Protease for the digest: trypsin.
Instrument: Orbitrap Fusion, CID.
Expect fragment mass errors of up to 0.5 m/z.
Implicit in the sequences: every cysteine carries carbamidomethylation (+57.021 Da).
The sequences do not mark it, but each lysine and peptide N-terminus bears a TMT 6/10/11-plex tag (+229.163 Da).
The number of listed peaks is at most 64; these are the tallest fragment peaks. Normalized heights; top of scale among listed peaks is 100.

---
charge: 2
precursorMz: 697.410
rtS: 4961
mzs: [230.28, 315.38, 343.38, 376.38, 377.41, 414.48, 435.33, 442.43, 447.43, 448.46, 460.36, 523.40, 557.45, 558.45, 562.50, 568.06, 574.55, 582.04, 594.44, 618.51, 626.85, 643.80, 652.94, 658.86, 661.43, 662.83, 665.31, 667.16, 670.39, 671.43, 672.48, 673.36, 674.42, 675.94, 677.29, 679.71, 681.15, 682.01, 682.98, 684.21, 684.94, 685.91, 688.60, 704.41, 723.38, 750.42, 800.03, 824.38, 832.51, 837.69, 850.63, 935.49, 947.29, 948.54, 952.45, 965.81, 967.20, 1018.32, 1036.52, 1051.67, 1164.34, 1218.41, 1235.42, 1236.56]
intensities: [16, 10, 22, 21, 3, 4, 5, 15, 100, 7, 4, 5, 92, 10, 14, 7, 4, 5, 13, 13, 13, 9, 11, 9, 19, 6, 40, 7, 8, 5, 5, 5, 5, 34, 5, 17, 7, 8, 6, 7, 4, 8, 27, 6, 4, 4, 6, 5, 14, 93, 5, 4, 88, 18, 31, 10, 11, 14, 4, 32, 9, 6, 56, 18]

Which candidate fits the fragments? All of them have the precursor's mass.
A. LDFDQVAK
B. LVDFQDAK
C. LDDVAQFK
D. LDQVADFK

(B)

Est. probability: 99%
Peak labels: a1 = 315.38; b1 = 343.38; y1 = 376.38; y1 13C = 377.41; a2 = 414.48; b2 = 442.43; y2 = 447.43; y2 13C = 448.46; b3 = 557.45; b3 13C = 558.45; y3 = 562.50; precursor-H2O²⁺ = 688.60; b4 = 704.41; b5 = 832.51; y5 = 837.69; y6-NH3 = 935.49; y6 = 952.45; y7 = 1051.67